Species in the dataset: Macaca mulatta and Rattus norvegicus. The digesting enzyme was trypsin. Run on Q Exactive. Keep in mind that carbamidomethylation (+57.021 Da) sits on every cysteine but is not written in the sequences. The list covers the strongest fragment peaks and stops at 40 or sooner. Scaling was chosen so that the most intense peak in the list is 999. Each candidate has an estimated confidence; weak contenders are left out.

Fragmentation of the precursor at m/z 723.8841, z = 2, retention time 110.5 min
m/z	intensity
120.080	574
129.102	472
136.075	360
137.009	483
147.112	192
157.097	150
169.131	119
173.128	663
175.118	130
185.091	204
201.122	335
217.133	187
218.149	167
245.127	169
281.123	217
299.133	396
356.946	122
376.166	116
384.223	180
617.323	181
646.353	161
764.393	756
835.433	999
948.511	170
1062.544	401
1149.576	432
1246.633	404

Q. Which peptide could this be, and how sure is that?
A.
1) SLPSNLAFNGDLAK - firm

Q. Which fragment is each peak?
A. 147.11: y1 +K, 218.15: y2 +A, 617.32: y6, 764.39: y7 +F, 835.43: y8 +A, 948.51: y9 +L, 1062.54: y10 +N, 1149.58: y11 +S, 1246.63: y12 +P, 201.12: b2 +SL, 129.10: y1-H2O, 173.13: a2, 157.10: internal PS-CO, 185.09: internal PS, 281.12: internal PSN-H2O, 299.13: internal PSN, 120.08: imm(F)